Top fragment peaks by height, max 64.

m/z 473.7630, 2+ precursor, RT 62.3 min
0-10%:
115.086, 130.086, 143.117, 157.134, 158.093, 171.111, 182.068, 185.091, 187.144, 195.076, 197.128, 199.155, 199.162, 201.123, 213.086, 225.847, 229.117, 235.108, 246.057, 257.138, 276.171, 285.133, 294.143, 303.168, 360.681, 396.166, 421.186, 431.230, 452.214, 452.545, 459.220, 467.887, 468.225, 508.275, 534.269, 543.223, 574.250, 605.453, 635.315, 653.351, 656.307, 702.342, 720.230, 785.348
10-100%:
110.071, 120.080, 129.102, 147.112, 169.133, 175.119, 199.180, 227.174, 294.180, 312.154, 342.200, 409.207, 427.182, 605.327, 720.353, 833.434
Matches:
1. LLDPVDFK [99%]
Chemical formula: C45H71N9O13 | Precursor mass error: -6.0 ppm | Share of listed intensity explained: 84% | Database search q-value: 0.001 | Specificity: one end was not made by the enzyme | Order not fixed by the main ion series: none
Fragment annotation: 120.080 -> imm F, 129.102 -> y1-H2O, 130.086 -> y1-NH3, 147.112 -> y1, 169.133 -> internal-PV-CO, 185.091 -> internal-DP-CO, 197.128 -> internal-PV, 199.180 -> a2, 201.123 -> internal-LD-CO, 213.086 -> internal-DP, 227.174 -> b2, 229.117 -> internal-LD, 276.171 -> y2-H2O, 294.180 -> y2, 303.168 -> y5^2, 312.154 -> internal-DPV, 342.200 -> b3, 360.681 -> y6^2, 409.207 -> y3, 427.182 -> internal-DPVD, 459.220 -> internal-PVDF, 508.275 -> y4, 605.327 -> y5, 653.351 -> b6, 702.342 -> y6-H2O, 720.353 -> y6, 833.434 -> y7

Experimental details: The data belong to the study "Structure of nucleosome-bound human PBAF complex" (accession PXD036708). This sample is of Homo sapiens origin. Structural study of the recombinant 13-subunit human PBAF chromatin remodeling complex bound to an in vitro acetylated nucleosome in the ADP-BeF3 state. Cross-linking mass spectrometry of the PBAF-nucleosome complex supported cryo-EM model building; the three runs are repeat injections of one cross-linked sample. Recorded for this sample: strain: Expi293F; material: purified recombinant PBAF complex bound to acetylated nucleosome; treatment: DSS cross-linking with ADP-BeF3. Enzymatic digestion was performed using trypsin. Acquired on Q Exactive with HCD.